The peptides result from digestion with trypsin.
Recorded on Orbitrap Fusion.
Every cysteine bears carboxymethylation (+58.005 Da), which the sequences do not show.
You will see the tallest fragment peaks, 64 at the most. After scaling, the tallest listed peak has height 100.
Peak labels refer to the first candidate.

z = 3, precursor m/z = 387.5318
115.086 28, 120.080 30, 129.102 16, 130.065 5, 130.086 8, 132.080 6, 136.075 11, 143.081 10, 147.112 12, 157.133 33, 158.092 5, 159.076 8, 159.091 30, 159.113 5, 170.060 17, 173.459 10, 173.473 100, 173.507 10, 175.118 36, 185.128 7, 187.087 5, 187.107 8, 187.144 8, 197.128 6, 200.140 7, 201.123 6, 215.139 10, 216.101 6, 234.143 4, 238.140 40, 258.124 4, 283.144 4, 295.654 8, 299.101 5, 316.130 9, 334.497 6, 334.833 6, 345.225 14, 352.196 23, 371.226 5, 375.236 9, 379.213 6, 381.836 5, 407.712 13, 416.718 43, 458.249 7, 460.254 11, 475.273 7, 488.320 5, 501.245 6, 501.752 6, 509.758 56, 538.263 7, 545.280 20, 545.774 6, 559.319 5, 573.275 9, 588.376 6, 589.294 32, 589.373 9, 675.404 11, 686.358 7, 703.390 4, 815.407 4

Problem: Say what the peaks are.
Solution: y8++ 509.758, y7++ 416.718, y4++ 238.140, y1 175.118, imm. W 159.091, a2 115.086, y6++ 352.196, y9++ 545.280, y7-H2O++ 407.712, b2 143.081, int WE 316.130, y5-NH3 573.275, y5++ 295.654, y4 475.273, y6-NH3 686.358, y4-NH3 458.249, y8-NH3++ iso1 501.752, y8-NH3++ 501.245, y1-NH3 158.092, int AW 258.124, y6 703.390, y7-NH3 815.407

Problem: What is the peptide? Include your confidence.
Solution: AAWEIDSGRR, very high, 99%

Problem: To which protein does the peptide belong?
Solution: Medium-chain specific acyl-CoA dehydrogenase, mitochondrial (ACADM, P41367), residues 340 to 349; it is shared, with other genes numbering 6.

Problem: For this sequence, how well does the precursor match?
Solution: Computed m/z 387.5317, giving +0.1 ppm error.

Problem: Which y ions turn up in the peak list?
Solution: y1, y4, y5, y6, y7, y8 and y9.